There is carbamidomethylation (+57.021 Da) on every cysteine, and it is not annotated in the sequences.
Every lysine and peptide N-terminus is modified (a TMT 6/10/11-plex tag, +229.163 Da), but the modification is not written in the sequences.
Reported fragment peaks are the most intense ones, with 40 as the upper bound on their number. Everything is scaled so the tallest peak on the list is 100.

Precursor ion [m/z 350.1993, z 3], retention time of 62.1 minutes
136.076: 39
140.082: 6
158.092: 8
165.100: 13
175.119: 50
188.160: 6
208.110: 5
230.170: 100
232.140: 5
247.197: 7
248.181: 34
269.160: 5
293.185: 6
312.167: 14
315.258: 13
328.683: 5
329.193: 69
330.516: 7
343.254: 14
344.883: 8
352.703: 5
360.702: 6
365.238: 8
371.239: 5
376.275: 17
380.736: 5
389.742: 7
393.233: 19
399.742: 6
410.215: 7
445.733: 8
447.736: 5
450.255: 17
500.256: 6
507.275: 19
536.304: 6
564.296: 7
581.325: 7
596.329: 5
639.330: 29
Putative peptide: YGGGRPGR
Certainty: secure, 99%
Could also be: n/a
Modified residues: only the fixed ones; Elemental formula: C42[13C]4H74N15[15N]O12; Theoretical neutral mass: 1047.5777 Da; Intensity explained: 68%; Bonds covered: 7 of 7; Species: Homo sapiens; Observed mass: 1047.576 Da; Termini: one end was not made by the enzyme
Peaks accounted for: 136.076 is imm(Y), 158.092 is y1-NH3, 165.100 is y3^2+, 175.119 is y1, 230.170 is intact tag, 232.140 is y2, 312.167 is y3-NH3, 328.683 is y7^2+, 329.193 is y3, 360.702 is b5^2+, 365.238 is a1, 393.233 is b1, 450.255 is b2, 507.275 is b3, 536.304 is a4, 564.296 is b4, 639.330 is y7-NH3

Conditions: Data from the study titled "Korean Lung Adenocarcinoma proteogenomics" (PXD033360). Species: Homo sapiens. Conditions of this sample: material: lung tissue; clinical group: never-smoker lung adenocarcinoma without EGFR or ALK alteration; extract: tryptic peptides, high-pH reversed-phase fraction, global proteome; fraction: 16. Cleaved with trypsin. MS/MS on Q Exactive, fragmentation by HCD.